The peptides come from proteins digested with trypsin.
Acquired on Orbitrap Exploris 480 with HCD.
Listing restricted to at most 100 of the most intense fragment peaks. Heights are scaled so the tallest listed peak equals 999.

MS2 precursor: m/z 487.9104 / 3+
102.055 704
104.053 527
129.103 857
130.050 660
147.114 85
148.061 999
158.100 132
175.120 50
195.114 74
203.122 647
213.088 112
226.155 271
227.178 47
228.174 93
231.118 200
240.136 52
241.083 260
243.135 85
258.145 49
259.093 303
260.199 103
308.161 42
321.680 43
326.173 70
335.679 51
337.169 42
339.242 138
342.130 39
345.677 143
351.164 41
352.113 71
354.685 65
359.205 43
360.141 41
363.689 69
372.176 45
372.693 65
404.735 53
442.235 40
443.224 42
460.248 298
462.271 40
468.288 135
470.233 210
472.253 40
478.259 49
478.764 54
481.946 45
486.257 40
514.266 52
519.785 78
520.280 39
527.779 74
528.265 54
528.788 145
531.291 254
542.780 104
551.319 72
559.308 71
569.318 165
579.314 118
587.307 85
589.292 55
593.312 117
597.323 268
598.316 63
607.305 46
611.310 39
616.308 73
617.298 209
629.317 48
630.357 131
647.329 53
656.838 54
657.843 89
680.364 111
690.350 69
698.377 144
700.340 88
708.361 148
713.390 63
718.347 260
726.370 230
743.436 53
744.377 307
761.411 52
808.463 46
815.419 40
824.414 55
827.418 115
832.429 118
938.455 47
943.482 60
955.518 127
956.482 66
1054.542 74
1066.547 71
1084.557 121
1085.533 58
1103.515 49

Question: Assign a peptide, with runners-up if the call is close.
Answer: MVKEETPKIEEE (99%)

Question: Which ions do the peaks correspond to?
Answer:
m/z 102.055: imm(E)
m/z 104.053: imm(M)
m/z 130.050: y1-18
m/z 148.061: y1
m/z 203.122: a2
m/z 226.155: int(PK)
m/z 231.118: b2
m/z 240.136: int(KE-18)
m/z 243.135: int(IE)
m/z 258.145: int(KE)
m/z 259.093: y2-18
m/z 339.242: int(PKI)
m/z 342.130: int(EET-18)
m/z 351.164: b6-17(2+)
m/z 359.205: b3
m/z 360.141: int(EET)
m/z 363.689: y6-18(2+)
m/z 372.176: int(IEE)
m/z 372.693: y6(2+)
m/z 472.253: b8(2+)
m/z 486.257: int(VKEE)
m/z 519.785: b9-18(2+)
m/z 520.280: b9-17(2+)
m/z 528.788: b9(2+)
m/z 593.312: b10(2+)
m/z 597.323: int(PKIEE)
m/z 607.305: y10-18(2+)
m/z 616.308: y10(2+)
m/z 617.298: b5
m/z 629.317: y5-18
m/z 647.329: y5
m/z 656.838: y11-18(2+)
m/z 657.843: b11(2+)
m/z 690.350: a6
m/z 700.340: b6-18
m/z 718.347: b6
m/z 726.370: y6-18
m/z 744.377: y6
m/z 827.418: y7-18
m/z 943.482: b8
m/z 1103.515: y9

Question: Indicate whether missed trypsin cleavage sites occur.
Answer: Missed cleavages: 2; C-terminal to K3 and K8.

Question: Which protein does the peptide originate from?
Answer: Cell division protein SepF (MMP1643, Q6LWR4, Methanococcus maripaludis), residues 118 to 129.

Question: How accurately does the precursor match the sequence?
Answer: Calc. m/z 487.9096, error +1.7 ppm.

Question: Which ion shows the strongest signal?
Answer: At m/z 148.061 the ion is y1, which denotes the last residue (E), charge 1+.